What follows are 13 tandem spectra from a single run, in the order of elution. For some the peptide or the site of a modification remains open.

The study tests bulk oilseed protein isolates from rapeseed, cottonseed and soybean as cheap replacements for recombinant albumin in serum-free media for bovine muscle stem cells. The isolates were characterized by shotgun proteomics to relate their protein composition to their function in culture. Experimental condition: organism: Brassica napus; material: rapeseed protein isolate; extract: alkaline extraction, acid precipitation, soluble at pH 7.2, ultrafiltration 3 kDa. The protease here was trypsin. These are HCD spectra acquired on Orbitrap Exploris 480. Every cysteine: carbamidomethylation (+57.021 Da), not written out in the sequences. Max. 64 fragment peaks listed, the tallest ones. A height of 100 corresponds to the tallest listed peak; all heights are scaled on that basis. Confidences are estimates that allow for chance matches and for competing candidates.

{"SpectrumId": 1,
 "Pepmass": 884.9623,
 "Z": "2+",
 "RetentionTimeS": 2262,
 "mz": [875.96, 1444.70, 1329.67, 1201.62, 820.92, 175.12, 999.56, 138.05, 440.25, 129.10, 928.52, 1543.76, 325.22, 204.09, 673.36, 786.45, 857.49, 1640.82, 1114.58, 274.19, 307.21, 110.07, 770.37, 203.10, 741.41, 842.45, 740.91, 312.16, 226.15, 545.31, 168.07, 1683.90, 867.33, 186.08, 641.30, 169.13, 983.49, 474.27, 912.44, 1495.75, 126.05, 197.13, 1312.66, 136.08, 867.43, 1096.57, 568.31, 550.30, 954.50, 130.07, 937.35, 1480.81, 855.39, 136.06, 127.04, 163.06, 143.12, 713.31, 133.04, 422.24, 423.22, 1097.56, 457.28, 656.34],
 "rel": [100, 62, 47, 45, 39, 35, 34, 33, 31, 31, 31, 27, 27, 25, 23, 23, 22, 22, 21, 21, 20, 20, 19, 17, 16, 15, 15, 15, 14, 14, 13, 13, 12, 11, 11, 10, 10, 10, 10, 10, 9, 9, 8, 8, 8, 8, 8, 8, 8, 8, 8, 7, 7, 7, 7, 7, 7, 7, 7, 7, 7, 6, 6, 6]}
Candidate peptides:
1. KPVDQSDAAAIQAAEVR - 0.99
Fragment assignments: {"internal PV-CO": 169.13, "y1": 175.12, "internal PV": 197.13, "b2": 226.15, "y2": 274.19, "b3-H2O": 307.21, "internal PVD": 312.16, "b3": 325.22, "b4-H2O": 422.24, "b4-NH3": 423.22, "b4": 440.25, "y4": 474.27, "y5": 545.31, "b5-H2O": 550.30, "b5": 568.31, "y6-NH3": 656.34, "y6": 673.36, "b7": 770.37, "y7": 786.45, "y16^2+": 820.92, "y8": 857.49, "p-H2O^2+": 875.96, "b9": 912.44, "y9": 928.52, "b10": 983.49, "y10": 999.56, "b11": 1096.57, "y11-NH3": 1097.56, "y11": 1114.58, "y12": 1201.62, "y13-NH3": 1312.66, "y13": 1329.67, "y14": 1444.70, "b15": 1495.75, "y15": 1543.76, "y16": 1640.82}

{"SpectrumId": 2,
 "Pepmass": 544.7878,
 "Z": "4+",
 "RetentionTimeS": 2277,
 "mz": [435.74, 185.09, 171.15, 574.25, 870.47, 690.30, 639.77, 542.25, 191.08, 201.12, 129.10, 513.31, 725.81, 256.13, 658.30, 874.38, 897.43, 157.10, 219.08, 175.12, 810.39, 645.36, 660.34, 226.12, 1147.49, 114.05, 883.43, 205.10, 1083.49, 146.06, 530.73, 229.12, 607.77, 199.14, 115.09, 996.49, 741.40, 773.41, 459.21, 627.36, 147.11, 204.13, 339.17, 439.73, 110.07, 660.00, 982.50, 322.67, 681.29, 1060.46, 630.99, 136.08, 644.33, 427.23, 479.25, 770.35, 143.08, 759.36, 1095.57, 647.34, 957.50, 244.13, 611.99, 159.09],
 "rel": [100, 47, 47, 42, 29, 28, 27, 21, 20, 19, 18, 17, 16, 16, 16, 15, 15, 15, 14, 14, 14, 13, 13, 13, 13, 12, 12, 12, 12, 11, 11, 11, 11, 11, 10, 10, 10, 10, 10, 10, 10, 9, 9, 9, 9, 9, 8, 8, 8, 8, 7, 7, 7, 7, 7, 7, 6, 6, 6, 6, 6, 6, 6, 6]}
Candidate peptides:
1. VVSGPGDKPMIVVSYKNEEK - 0.90
Fragment assignments: {"y1-H2O": 129.10, "Y immonium": 136.08, "y1": 147.11, "a2": 171.15, "b2": 199.14, "b6-H2O": 479.25, "y16^3+": 611.99, "y17^3+": 630.99, "y5": 647.34, "y18^3+": 660.00, "y18^3+ isotope": 660.34, "y6": 810.39, "y7": 897.43, "y8": 996.49, "y9": 1095.57}

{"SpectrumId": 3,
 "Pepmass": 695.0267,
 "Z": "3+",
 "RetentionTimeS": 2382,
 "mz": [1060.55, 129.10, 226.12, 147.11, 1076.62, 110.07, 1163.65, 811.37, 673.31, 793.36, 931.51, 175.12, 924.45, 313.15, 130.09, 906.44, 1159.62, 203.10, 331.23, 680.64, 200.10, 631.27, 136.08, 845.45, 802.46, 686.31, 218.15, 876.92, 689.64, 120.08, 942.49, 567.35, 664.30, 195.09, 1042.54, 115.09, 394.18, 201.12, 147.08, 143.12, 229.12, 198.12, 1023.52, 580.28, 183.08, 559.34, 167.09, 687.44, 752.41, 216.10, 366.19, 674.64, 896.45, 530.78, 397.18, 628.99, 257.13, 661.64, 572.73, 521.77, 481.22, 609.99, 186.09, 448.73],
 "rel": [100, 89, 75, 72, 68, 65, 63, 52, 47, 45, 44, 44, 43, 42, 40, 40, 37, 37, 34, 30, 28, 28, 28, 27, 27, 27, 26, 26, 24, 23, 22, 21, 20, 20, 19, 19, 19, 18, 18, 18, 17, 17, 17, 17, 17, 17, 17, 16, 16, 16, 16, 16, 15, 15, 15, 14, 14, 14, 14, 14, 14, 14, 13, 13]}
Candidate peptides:
1. AQGHSVGSSLVEEDKLDLAK - 0.99
Fragment assignments: {"H immonium": 110.07, "y1-H2O": 129.10, "y1-NH3": 130.09, "y1": 147.11, "internal GH-CO": 167.09, "b2-NH3": 183.08, "internal QG": 186.09, "internal GH": 195.09, "b2": 200.10, "y2-NH3": 201.12, "y2": 218.15, "internal VE": 229.12, "b3": 257.13, "y3": 331.23, "a4": 366.19, "b4": 394.18, "b9-H2O^2+": 397.18, "b5": 481.22, "y9-H2O^2+": 521.77, "y9^2+": 530.78, "y5": 559.34, "b6": 580.28, "y6": 687.44, "b9-H2O": 793.36, "y7": 802.46, "b9": 811.37, "y16^2+": 845.45, "b17^2+": 876.92, "b10-H2O": 906.44, "b10": 924.45, "y8": 931.51, "y18^2+": 942.49, "b11": 1023.52, "y9-H2O": 1042.54, "y9": 1060.55, "y10": 1159.62}

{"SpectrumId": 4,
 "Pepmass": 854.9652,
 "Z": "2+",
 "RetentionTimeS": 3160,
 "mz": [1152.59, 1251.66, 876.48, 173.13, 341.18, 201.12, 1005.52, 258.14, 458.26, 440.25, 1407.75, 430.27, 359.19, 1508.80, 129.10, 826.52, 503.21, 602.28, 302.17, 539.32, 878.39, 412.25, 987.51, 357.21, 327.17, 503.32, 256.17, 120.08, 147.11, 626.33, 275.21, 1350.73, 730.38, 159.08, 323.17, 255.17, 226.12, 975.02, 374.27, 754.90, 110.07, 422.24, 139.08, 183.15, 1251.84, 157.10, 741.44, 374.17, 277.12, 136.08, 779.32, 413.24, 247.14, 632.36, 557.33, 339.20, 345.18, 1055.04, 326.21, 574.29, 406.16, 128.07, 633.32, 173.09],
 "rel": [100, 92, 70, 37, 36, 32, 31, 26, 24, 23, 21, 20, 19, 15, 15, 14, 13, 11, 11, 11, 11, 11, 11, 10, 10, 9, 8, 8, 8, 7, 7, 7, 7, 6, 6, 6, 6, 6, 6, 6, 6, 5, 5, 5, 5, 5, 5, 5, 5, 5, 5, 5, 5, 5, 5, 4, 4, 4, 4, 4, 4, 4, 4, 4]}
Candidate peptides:
1. SLTGVVFEPFEEVKK - 0.99
Fragment assignments: {"F immonium": 120.08, "y1-H2O": 129.10, "y1": 147.11, "internal GV": 157.10, "internal TG": 159.08, "a2": 173.13, "b2": 201.12, "internal VF": 247.14, "internal GVV": 256.17, "internal TGV": 258.14, "y2": 275.21, "internal FE": 277.12, "b3": 302.17, "internal EVK-H2O": 339.20, "b4-H2O": 341.18, "internal EVK": 357.21, "b4": 359.19, "internal FEP": 374.17, "y3": 374.27, "internal FEE": 406.16, "a5": 430.27, "b5-H2O": 440.25, "b5": 458.26, "internal EPFE": 503.21, "y4": 503.32, "b6-H2O": 539.32, "b6": 557.33, "internal PFEEV": 602.28, "y10^2+": 626.33, "y5": 632.36, "internal PFEEVK": 730.38, "y13^2+": 754.90, "y7": 876.48, "y8-H2O": 987.51, "y8": 1005.52, "y9": 1152.59, "y10": 1251.66, "y11": 1350.73, "y12": 1407.75, "y13": 1508.80}

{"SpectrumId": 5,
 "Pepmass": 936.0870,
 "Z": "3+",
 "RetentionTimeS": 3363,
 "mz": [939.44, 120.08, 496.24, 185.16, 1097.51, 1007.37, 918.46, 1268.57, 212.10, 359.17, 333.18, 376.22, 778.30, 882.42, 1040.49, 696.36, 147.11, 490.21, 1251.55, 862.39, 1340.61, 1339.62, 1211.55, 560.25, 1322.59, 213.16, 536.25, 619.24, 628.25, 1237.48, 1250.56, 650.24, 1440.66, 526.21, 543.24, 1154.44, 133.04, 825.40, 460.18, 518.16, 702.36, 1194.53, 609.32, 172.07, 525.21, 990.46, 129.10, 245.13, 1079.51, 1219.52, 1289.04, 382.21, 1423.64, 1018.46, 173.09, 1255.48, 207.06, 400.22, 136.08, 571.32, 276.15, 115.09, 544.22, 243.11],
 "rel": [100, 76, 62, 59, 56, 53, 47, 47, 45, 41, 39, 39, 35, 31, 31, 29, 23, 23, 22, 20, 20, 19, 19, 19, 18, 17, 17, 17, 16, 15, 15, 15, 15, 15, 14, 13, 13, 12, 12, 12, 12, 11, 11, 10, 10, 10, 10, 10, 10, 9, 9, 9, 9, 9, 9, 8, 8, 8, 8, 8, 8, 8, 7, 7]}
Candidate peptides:
1. VIPNFMCQGGDFTAGNGTGGESIYGEK - 0.99
Fragment assignments: {"F immonium": 120.08, "y1-H2O": 129.10, "C(cam) immonium": 133.04, "Y immonium": 136.08, "y1": 147.11, "internal GN": 172.07, "internal TA": 173.09, "a2": 185.16, "internal PN": 212.10, "b2": 213.16, "internal QGG": 243.11, "y2": 276.15, "y3": 333.18, "internal PNF": 359.17, "internal PNFM": 490.21, "y4": 496.24, "b5": 571.32, "y5": 609.32, "internal PNFMC": 650.24, "y6": 696.36, "b6": 702.36, "internal PNFMCQ": 778.30, "y7": 825.40, "b7": 862.39, "y8": 882.42, "y9": 939.44, "b8": 990.46, "y10": 1040.49, "y11-H2O": 1079.51, "y11": 1097.51, "y12-NH3": 1194.53, "y12": 1211.55, "b11": 1219.52, "y13-H2O": 1250.56, "y13-NH3": 1251.55, "y13": 1268.57, "y25-NH3^2+": 1289.04, "y14-NH3": 1322.59, "y14": 1339.62, "y14 isotope": 1340.61, "y15-NH3": 1423.64, "y15": 1440.66}

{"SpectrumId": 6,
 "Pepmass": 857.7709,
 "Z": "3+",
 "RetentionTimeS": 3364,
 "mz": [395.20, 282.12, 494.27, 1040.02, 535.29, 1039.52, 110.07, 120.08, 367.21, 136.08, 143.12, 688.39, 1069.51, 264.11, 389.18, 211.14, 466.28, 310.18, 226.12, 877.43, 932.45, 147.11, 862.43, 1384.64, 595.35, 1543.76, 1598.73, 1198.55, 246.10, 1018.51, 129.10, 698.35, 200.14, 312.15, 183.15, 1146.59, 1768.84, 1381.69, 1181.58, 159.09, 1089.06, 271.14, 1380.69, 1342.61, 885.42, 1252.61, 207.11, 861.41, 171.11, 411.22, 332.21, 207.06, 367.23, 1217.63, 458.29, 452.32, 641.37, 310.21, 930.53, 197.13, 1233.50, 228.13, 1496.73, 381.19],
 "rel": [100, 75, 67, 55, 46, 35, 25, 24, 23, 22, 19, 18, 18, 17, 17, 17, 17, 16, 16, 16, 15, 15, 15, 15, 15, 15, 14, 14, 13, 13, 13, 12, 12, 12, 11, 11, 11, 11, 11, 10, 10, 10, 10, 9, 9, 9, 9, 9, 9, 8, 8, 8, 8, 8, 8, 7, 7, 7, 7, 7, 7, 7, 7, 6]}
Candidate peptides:
1. GSHLVPLVGIDVWEHAYYPQYK - 0.99
Fragment assignments: {"H immonium": 110.07, "y1-H2O": 129.10, "Y immonium": 136.08, "internal GI-CO": 143.12, "y1": 147.11, "W immonium": 159.09, "internal GI": 171.11, "internal PL-CO": 183.15, "internal VP": 197.13, "internal PL": 211.14, "internal PQ": 226.12, "b3-H2O": 264.11, "b3": 282.12, "y2": 310.18, "internal LVP": 310.21, "a4": 367.21, "internal PLVG": 367.23, "internal YPQ": 389.18, "b4": 395.20, "a5": 466.28, "b5": 494.27, "y4": 535.29, "internal PLVGID": 595.35, "y5": 698.35, "y6": 861.41, "y7": 932.45, "y17^2+": 1039.52, "y17^2+ isotope": 1040.02, "y8": 1069.51, "y18^2+": 1089.06, "y9": 1198.55, "y10": 1384.64, "y12": 1598.73, "y14": 1768.84}

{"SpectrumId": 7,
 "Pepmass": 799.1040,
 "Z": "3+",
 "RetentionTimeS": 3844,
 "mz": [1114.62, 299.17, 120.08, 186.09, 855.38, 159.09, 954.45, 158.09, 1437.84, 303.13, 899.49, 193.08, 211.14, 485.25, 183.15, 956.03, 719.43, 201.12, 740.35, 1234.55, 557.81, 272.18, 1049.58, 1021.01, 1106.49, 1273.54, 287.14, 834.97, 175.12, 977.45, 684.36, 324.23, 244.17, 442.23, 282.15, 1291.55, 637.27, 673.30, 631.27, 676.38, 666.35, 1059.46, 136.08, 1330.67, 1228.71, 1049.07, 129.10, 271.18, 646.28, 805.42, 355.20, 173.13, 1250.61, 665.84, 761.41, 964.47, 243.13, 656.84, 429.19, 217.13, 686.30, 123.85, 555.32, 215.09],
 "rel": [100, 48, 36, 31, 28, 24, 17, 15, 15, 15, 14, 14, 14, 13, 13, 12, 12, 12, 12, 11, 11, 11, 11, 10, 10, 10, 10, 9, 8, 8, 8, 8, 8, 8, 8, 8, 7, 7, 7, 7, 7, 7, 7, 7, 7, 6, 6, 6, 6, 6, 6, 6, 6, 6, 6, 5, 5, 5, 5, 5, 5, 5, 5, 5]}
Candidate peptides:
1. NALWLESGSPLIPLVEFREPK - 0.99
Fragment assignments: {"F immonium": 120.08, "y1-H2O": 129.10, "a2": 158.09, "W immonium": 159.09, "internal PL-CO": 183.15, "b2": 186.09, "internal PL": 211.14, "internal LE": 243.13, "y2": 244.17, "a3": 271.18, "b3-NH3": 282.15, "b3": 299.17, "internal PLI": 324.23, "y3-H2O": 355.20, "b4": 485.25, "y9^2+": 557.81, "y5": 676.38, "y12^2+": 719.43, "y6": 805.42, "y15^2+": 834.97, "y16^2+": 899.49, "y17^2+": 956.03, "y18^2+": 1049.07, "y18^2+ isotope": 1049.58, "y9": 1114.62, "y12": 1437.84}

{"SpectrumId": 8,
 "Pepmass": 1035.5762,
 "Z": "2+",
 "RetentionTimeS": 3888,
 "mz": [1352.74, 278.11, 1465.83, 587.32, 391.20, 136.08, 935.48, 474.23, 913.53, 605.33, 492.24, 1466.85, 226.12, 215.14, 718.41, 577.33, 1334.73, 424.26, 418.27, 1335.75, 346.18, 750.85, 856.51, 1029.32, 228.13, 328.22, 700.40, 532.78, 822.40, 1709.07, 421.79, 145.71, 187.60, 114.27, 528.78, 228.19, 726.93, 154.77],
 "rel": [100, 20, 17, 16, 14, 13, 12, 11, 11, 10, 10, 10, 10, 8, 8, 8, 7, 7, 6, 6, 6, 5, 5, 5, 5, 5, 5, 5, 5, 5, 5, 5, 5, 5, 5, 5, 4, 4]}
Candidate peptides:
1. YNITLLPGDGIGPEVISIAK - 0.90
Fragment assignments: {"Y immonium": 136.08, "internal IT": 215.14, "internal NI": 228.13, "b2": 278.11, "internal ITL": 328.22, "b3": 391.20, "y4": 418.27, "b4-H2O": 474.23, "b4": 492.24, "a5": 577.33, "b5-H2O": 587.32, "b5": 605.33, "b6-H2O": 700.40, "b6": 718.41, "y8": 856.51, "y9": 913.53, "y14-H2O": 1334.73, "y14": 1352.74, "y15": 1465.83}

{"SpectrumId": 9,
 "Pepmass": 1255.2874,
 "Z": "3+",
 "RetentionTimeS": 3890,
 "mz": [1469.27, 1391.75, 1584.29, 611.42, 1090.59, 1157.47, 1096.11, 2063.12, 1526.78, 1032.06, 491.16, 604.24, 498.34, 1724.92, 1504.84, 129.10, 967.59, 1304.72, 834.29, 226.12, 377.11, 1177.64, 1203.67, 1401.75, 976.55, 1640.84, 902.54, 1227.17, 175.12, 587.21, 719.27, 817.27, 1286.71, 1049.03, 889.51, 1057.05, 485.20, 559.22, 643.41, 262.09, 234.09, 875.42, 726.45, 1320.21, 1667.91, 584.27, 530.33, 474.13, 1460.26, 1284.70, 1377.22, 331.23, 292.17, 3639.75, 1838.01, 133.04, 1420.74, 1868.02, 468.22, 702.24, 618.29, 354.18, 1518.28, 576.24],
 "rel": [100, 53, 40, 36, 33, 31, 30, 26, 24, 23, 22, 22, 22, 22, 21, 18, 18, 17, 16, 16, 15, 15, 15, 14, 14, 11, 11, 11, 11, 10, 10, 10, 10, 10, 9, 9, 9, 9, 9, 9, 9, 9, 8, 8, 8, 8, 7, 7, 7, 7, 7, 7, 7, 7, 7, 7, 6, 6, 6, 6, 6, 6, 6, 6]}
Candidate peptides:
1. LAGSNPQGGFGGPQQQQPQQNMLNGFDPQVLAQALK - 0.60
Fragment assignments: {"y1-H2O": 129.10, "y3": 331.23, "y5": 530.33, "y6": 643.41, "y9": 967.59, "y12": 1286.71}

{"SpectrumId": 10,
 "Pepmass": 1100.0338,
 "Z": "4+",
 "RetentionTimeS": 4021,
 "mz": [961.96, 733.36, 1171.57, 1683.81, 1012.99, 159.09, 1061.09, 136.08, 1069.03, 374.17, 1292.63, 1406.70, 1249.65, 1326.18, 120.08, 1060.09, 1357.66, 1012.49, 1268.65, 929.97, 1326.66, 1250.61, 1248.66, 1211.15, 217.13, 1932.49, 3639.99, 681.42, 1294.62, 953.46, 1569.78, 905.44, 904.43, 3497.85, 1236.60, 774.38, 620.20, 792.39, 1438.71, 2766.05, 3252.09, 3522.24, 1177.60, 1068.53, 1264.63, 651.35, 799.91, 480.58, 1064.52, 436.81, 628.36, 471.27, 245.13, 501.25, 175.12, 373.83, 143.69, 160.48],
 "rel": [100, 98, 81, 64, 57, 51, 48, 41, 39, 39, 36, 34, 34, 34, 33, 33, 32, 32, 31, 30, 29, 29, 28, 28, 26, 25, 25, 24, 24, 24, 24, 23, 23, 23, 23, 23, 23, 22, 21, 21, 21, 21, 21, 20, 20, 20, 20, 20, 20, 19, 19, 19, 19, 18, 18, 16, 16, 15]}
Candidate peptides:
1. RTNVFDPFSLDLYDPFEGFLTPSGM[Oxidation]TNAPSKDVAAFTNAK - 0.90
Fragment assignments: {"F immonium": 120.08, "Y immonium": 136.08, "internal PFE": 374.17, "b4": 471.27, "y6": 651.35, "b6": 733.36, "y18-H2O^2+": 904.43, "y26^3+": 905.44, "y19-CH4SO^2+": 929.97, "y19-NH3^2+": 953.46, "y19^2+": 961.96, "y20^2+": 1012.49, "y20^2+ isotope": 1012.99, "b9": 1064.52, "y21^2+": 1069.03, "b10": 1177.60, "y12": 1248.66, "a11": 1264.63, "b11": 1292.63, "y26^2+": 1357.66, "b14": 1683.81}

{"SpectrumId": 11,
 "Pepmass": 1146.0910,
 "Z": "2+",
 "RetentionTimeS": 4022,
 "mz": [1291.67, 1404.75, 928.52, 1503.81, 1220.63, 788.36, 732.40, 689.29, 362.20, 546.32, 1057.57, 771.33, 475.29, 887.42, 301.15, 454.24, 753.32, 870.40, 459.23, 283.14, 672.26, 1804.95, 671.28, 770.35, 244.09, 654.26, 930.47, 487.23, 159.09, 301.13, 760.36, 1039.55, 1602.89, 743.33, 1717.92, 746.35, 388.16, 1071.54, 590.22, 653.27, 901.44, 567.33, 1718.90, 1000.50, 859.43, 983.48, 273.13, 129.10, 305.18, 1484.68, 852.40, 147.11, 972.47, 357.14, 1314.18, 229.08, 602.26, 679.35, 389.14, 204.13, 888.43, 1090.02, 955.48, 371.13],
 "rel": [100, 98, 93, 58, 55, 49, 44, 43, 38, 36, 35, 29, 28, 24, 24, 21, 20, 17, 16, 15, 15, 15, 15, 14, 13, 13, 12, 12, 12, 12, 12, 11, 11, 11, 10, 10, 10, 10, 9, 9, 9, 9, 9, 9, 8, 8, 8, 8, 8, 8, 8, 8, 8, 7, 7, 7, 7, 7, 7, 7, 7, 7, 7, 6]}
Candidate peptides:
1. VSNWSDVVIAYEPVWAIGTGK - 0.99
Fragment assignments: {"y1-H2O": 129.10, "y1": 147.11, "W immonium": 159.09, "y2": 204.13, "internal NW-CO": 273.13, "b3-H2O": 283.14, "internal NW": 301.13, "b3": 301.15, "y3": 305.18, "y4": 362.20, "internal WSD-H2O": 371.13, "internal SNW": 388.16, "internal WSD": 389.14, "internal PVWA": 454.24, "a4": 459.23, "y5": 475.29, "b4": 487.23, "y6": 546.32, "internal PVWAI": 567.33, "b6-H2O": 671.28, "b6-NH3": 672.26, "b6": 689.29, "y7": 732.40, "a7": 760.36, "b7-H2O": 770.35, "b7-NH3": 771.33, "b7": 788.36, "b8-NH3": 870.40, "y9": 928.52, "b9-NH3": 983.48, "b9": 1000.50, "y10-H2O": 1039.55, "y10": 1057.57, "b10": 1071.54, "y11": 1220.63, "y12": 1291.67, "y13": 1404.75, "y14": 1503.81, "y15": 1602.89, "y16": 1717.92, "y17": 1804.95}

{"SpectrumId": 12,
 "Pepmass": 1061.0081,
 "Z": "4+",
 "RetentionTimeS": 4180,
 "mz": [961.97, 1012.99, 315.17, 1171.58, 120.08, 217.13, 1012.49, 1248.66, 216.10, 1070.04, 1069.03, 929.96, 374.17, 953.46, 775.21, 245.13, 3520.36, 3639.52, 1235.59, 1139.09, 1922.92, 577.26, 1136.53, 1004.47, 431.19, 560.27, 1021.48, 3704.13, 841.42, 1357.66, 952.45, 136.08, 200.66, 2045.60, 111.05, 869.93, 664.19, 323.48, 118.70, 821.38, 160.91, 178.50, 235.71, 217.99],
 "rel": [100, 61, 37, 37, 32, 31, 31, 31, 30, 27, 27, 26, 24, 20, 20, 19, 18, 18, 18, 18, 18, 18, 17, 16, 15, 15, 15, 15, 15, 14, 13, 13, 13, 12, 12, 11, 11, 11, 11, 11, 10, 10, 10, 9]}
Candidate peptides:
1. TNVFDPFSLDLYDPFEGFLTPSGM[Oxidation]TNAPSKDVAAFTNAK - 0.90
Fragment assignments: {"F immonium": 120.08, "Y immonium": 136.08, "b2": 216.10, "internal PF-CO": 217.13, "internal PF": 245.13, "b3": 315.17, "internal PFE": 374.17, "internal PFEG": 431.19, "internal PFSLD": 560.27, "b5": 577.26, "b7": 821.38, "y16^2+": 841.42, "y17^2+": 869.93, "y19-CH4SO^2+": 929.96, "y19-NH3^2+": 953.46, "y19^2+": 961.97, "b9-NH3": 1004.47, "y20^2+": 1012.49, "y20^2+ isotope": 1012.99, "y21^2+": 1069.03, "b10": 1136.53, "y24^2+": 1235.59, "y12": 1248.66, "y26^2+": 1357.66, "y19": 1922.92}

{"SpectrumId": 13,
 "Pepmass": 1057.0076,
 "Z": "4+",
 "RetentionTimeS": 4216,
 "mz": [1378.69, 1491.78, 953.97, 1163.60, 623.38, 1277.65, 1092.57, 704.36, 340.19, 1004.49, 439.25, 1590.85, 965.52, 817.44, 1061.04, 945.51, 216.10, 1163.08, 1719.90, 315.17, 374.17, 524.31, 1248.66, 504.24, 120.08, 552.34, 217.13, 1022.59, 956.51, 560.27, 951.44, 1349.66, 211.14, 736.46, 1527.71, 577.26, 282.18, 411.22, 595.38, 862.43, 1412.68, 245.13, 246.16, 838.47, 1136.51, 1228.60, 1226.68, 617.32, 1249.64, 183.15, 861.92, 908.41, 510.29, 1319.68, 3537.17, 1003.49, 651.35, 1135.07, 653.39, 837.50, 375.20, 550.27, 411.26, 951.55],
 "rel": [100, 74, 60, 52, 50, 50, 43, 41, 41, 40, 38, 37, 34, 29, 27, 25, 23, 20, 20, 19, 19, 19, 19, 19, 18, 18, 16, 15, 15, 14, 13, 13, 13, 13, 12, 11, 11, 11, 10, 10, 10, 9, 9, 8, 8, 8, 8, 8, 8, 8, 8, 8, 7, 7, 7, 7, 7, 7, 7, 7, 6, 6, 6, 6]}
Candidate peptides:
1. TNVFDPFSLDLYDPFEGFLTPSGMTNAPSKDVAAFTNAK - 0.90
Fragment assignments: {"F immonium": 120.08, "b2": 216.10, "b3": 315.17, "internal PFE": 374.17, "internal PFSLD": 560.27, "b5": 577.26, "y6": 651.35, "y17^2+": 861.92, "y17^2+ isotope": 862.43, "b8": 908.41, "y19^2+": 953.97, "b9-H2O": 1003.49, "y20^2+": 1004.49, "y21^2+": 1061.04, "y23^2+": 1163.08, "y12": 1248.66, "y13": 1319.68, "y26^2+": 1349.66, "b12": 1412.68, "b13": 1527.71}
Likely also present: ALPLEVITNAFQISLEEAR [z=2] - y2 246.16, b3 282.18, y3 375.20, y4 504.24, b5 524.31, y5 617.32, b6 623.38, y6 704.36, b7 736.46, y7 817.44, b8 837.50, b9 951.55, b10 1022.59, y9 1092.57, y11 1277.65, y12 1378.69, y13 1491.78, y14 1590.85, y15 1719.90